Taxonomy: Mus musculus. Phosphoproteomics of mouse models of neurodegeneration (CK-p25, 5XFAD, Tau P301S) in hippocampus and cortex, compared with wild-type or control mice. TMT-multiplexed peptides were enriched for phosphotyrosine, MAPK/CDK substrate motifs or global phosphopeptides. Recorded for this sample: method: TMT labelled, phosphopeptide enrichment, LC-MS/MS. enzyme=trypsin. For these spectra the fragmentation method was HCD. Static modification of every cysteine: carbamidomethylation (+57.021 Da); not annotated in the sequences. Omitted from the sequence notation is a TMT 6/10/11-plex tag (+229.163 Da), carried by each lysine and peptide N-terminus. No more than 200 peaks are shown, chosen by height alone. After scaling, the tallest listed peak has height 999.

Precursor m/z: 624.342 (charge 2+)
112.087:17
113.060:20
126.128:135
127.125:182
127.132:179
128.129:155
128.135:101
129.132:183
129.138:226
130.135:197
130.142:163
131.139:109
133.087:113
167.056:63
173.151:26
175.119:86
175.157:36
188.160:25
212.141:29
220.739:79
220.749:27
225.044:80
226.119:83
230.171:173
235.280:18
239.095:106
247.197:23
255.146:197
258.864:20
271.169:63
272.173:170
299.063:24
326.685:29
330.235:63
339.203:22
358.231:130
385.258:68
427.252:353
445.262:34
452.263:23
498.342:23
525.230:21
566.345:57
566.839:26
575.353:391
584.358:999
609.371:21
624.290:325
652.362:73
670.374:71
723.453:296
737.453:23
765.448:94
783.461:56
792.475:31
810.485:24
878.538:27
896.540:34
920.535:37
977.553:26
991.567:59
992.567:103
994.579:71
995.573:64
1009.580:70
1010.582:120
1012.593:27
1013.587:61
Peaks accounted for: 175.119 y1 +R, 272.173 y2 +P, 385.258 y3 +L, 498.342 y4 +L, 723.453 y6 +PQ, 358.231 b1 +Q, 525.230 b2 +S[Phospho], 255.146 y2-17, 609.371 y5-17, 792.475 y7-98, 427.252 b2-98, 652.362 b4-98, 765.448 b5-98, 878.538 b6-98, 330.235 a1, 575.353 precursor-98^2, 226.119 internal PQ, 339.203 internal PQL, 112.087 immonium R-17, 230.171 cleaved tag, 126.128 reporter, 127.125 reporter, 127.132 reporter, 128.129 reporter, 128.135 reporter, 129.132 reporter, 129.138 reporter, 130.135 reporter, 130.142 reporter, 131.139 reporter
Candidate sequences: {"QS[Phospho]PQLLPR": 0.99}
PTMs: phosphorylation on S2
Chemical formula: C49[13C]4H92N14[15N]O17P
Calculated monoisotopic mass: 1246.6638 Da
Share of listed intensity explained: 56%
Bonds covered: 6 of 7
Protein: Metaxin (Mtx3, D3YTP3)